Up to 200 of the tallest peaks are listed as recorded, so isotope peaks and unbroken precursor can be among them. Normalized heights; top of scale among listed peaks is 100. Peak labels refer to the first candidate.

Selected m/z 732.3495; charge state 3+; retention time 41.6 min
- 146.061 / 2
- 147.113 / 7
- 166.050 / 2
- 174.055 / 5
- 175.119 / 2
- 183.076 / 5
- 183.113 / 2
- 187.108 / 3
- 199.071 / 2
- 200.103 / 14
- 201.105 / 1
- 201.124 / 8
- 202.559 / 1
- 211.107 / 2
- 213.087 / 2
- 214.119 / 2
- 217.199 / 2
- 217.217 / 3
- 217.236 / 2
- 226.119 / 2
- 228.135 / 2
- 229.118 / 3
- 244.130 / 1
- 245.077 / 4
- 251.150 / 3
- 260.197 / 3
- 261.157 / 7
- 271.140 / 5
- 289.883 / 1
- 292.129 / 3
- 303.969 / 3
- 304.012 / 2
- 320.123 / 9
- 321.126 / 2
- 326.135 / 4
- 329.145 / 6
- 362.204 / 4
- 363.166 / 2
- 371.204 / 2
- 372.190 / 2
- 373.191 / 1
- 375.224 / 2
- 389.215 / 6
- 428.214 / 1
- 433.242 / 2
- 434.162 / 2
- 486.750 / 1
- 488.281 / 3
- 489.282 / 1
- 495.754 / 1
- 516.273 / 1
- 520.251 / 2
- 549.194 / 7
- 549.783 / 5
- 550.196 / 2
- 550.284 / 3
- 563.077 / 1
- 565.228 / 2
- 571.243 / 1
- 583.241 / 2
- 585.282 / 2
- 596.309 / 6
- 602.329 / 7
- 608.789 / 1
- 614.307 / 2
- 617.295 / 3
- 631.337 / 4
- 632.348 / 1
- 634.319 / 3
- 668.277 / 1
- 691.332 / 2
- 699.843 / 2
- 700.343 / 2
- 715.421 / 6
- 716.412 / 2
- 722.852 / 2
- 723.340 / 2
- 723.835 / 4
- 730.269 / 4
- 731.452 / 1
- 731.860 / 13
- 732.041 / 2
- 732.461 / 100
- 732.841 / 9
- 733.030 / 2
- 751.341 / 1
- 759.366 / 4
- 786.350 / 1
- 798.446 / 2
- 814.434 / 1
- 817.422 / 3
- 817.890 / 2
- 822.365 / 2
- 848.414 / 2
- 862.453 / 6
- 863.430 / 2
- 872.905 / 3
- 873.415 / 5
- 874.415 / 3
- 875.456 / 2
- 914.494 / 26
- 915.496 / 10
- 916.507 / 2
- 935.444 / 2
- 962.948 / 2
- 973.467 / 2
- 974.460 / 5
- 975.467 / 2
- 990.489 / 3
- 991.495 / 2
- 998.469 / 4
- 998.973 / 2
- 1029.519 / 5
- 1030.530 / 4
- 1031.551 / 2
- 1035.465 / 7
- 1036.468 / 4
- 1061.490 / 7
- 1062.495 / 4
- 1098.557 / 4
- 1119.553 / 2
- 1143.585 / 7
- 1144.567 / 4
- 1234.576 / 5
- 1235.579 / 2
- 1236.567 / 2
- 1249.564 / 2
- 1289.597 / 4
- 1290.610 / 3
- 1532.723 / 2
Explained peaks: 147.113: y1, 362.204: y3, 433.242: y4, 596.309: y5, 759.366: y6, 873.415: y7, 974.460: y8, 1061.490: y9, 1289.597: y11, 1532.723: y13, 962.948: y16(2+), 998.469: y17(2+), 200.103: b2, 271.140: b3, 183.076: b2-NH3, 872.905: b15-H2O(2+), 363.166: int(QAY), 201.105: b2 iso1, 874.415: y7 iso1, 975.467: y8 iso1, 998.973: y17(2+) iso1, 1062.495: y9 iso1, 1290.610: y11 iso1
Peptide call: AQAYQTGK(cm)DISTNYYASQK
Probability correct: 70%
Alternative assignments: another sequence or form (30%)
Precursor neutral mass: 2194.027 Da

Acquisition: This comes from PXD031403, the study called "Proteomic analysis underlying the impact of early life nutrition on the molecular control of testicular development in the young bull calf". Biological source: Bos taurus. Experimental condition: material: testes parenchyma. Proteins were proteolysed with trypsin. The instrument was Q Exactive, and the fragmentation method was HCD.